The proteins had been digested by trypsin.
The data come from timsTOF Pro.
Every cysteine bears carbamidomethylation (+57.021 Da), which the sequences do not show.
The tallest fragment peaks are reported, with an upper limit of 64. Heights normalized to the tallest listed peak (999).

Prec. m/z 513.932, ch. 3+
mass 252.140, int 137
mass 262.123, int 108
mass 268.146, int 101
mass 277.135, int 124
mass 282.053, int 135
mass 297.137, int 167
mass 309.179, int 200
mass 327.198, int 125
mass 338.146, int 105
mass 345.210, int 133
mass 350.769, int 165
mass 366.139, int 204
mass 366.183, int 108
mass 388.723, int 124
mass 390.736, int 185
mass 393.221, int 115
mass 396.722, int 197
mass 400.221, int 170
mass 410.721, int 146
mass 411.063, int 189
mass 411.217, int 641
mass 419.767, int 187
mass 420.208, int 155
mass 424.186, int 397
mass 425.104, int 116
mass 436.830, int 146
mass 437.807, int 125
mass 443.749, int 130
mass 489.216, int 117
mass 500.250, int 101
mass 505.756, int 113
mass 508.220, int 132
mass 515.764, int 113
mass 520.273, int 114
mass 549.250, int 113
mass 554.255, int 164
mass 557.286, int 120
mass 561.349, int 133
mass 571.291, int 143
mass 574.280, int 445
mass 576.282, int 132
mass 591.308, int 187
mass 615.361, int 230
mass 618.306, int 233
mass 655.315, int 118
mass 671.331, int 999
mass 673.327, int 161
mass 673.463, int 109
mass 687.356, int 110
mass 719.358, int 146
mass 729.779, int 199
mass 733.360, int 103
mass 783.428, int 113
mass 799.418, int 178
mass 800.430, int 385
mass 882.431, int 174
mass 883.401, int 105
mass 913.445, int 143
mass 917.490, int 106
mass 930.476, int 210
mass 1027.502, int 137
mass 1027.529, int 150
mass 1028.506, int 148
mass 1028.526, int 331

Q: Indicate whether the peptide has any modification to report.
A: No, none to report.

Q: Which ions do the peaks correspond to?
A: y3 +YTK = 411.217 | y4 +Y = 574.280 | y5 +P = 671.331 | y6 +K = 799.418 | y6(2+) = 400.221 | y7 +M = 930.476 | y8 +P = 1027.529 | y7-NH3 = 913.445 | y8-NH3(2+) = 505.756 | int PYY = 424.186

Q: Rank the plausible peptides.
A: NVWIPMKPYYTK (near certain)

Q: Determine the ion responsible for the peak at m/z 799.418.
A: That's y6 at m/z 799.418, in other words the last 6 residues (KPYYTK), charge 1+.

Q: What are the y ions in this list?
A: y3, y4, y5, y6, y7 and y8.

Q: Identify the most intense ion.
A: At m/z 671.331: y5, corresponding to the last 5 residues (PYYTK), charge 1+.